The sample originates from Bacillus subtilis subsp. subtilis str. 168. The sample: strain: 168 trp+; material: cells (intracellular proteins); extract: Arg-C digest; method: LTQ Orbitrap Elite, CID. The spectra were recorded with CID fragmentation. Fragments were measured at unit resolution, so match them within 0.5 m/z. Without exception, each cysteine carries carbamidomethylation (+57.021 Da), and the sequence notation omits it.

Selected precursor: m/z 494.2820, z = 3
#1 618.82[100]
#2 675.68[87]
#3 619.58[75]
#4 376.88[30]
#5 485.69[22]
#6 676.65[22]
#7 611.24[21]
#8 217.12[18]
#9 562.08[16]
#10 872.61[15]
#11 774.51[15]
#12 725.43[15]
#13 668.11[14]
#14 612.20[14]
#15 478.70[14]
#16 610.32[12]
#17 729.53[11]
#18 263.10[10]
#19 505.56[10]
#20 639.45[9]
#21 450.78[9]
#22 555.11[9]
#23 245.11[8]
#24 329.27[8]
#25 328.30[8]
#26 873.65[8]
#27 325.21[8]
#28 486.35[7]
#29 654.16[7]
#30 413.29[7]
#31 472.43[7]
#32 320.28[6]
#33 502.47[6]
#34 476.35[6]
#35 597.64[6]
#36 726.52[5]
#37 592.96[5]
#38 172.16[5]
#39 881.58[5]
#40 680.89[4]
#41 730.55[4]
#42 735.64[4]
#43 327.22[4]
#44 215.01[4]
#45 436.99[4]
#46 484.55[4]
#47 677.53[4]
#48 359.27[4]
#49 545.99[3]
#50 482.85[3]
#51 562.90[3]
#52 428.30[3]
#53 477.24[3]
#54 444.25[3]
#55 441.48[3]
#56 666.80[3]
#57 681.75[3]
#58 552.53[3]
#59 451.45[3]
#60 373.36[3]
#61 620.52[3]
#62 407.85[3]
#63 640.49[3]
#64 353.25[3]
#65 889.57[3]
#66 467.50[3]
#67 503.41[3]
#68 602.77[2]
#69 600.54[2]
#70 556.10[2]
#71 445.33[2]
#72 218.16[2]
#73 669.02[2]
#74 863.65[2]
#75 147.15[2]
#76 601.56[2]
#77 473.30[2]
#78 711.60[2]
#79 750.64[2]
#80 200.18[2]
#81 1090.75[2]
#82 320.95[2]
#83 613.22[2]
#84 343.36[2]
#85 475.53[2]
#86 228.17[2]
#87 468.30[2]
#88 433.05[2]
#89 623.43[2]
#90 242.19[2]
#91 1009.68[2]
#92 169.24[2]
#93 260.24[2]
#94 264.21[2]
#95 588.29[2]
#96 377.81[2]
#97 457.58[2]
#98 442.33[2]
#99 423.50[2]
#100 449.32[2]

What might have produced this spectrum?
MLNIKEIHELIK [90%]

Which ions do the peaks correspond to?
147.15	y1
217.12	a2
245.11	b2
359.27	b3
373.36	y3
376.88	y6^2
441.48	y7^2
450.78	y11^3
472.43	b4
473.30	b4 isotope
502.47	y4
503.41	y4 isotope
505.56	y8^2
555.11	b9^2
562.08	y9^2
600.54	b5
611.24	b10^2
618.82	y10^2
639.45	y5
640.49	y5 isotope
668.11	b11^2
675.68	y11^2
729.53	b6
730.55	b6 isotope
881.58	y7
1009.68	y8